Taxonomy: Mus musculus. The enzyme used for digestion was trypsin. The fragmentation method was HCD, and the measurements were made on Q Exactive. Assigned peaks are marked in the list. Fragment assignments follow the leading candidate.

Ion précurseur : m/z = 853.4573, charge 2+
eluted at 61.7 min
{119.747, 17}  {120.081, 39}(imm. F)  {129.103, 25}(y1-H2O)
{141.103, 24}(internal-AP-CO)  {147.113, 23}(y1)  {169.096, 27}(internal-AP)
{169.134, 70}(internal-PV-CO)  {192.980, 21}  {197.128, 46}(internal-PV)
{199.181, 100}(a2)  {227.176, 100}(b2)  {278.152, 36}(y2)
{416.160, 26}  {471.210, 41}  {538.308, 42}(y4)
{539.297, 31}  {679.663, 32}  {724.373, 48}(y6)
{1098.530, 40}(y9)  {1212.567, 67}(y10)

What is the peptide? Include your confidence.
LLAPVNC[Carbamidomethyl]TIADFLMK
Probability: 0.99

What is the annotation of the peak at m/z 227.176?
Identity of m/z 227.176: b2 - the first 2 residues (LL), charge 1+.

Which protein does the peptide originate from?
3'-5' RNA helicase YTHDC2 (Ythdc2, B2RR83), residues 797 to 811.

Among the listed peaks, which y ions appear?
y1, y2, y4, y6, y9 and y10.